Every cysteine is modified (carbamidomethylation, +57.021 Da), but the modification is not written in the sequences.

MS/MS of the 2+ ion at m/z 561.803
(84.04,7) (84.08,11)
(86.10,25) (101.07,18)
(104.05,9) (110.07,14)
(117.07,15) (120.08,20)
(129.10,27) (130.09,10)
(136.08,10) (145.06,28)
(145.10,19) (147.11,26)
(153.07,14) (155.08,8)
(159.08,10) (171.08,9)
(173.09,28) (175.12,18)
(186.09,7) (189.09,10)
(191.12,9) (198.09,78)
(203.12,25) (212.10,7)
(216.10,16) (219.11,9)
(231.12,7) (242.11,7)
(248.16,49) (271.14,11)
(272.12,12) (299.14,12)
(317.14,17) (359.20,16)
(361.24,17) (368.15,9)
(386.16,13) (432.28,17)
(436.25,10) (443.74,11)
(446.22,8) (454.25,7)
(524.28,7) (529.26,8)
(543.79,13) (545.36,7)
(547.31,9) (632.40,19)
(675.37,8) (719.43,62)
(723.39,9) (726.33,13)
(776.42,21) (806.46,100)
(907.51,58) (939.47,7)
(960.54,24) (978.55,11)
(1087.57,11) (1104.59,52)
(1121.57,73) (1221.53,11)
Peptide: FAQTQSLATR
Confidence in the match: high, 90%
Matched intensity: 13% | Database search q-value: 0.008 | Precursor neutral mass: 1121.591 Da | Order not shown by the fragments: F1-A2, S6-T9
Ion assignments:
84.04,immonium Q-NH3
86.10,immonium L/I
101.07,immonium Q
120.08,immonium F
175.12,y1+
191.12,a2+
219.11,b2+
443.74,y8-H2O++
547.31,y5+
675.37,y6+
776.42,y7+

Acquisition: The sample derives from Arabidopsis thaliana. Experimental condition: strain: Col-0; material: root; treatment: biotin 150 µM, 1 h; extract: streptavidin pull-down of biotinylated proteins. The sample was digested using trypsin. The experiment used Q Exactive HF as its mass spectrometer. Fragment peaks have been charge-reduced to 1+ wherever their charge could be determined.